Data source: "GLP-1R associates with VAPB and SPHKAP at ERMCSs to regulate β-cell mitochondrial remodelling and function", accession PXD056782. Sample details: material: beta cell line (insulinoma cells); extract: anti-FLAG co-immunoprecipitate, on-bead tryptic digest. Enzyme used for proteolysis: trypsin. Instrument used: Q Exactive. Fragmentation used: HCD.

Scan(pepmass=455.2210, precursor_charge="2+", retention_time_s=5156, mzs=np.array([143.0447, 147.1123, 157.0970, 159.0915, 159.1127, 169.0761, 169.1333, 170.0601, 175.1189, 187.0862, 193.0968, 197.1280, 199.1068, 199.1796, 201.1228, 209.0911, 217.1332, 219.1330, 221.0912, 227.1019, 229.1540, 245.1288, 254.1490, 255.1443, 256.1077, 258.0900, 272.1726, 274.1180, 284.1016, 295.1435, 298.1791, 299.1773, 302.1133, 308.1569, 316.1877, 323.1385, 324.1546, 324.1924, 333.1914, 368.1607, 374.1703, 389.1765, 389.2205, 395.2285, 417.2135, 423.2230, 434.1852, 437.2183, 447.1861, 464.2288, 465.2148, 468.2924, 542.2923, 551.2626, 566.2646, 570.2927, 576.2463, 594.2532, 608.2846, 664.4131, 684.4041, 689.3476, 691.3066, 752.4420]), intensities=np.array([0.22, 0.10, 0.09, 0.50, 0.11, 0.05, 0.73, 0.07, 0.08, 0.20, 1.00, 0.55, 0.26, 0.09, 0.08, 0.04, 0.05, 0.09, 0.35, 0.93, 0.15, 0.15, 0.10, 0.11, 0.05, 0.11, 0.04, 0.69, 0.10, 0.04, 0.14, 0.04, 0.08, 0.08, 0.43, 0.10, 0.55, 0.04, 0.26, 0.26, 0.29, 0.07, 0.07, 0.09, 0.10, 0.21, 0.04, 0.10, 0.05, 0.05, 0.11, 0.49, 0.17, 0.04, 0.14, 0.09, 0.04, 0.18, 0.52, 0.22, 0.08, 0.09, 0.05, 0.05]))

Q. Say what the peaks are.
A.
* 219.1330 = y2
* 316.1877 = y3
* 689.3476 = y6
* 221.0912 = b2
* 368.1607 = b3
* 465.2148 = b4
* 594.2532 = b5
* 691.3066 = b6
* 201.1228 = y2-18
* 298.1791 = y3-18
* 576.2463 = b5-18
* 193.0968 = a2
* 437.2183 = a4
* 324.1546 = internal PEP
* 374.1703 = internal FPE
* 423.2230 = internal PEPV

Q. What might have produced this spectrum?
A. GYFPEPVT, 98%

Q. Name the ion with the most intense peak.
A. m/z 193.0968 is a2: the first 2 residues (GY), charge 1+, minus CO.

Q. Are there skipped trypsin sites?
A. Missed sites: 0.

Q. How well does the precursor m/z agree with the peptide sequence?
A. Error -0.6 ppm vs. calculated m/z 455.2213.

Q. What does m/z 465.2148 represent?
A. m/z 465.2148 is identified as b4, representing the first 4 residues (GYFP), charge 1+.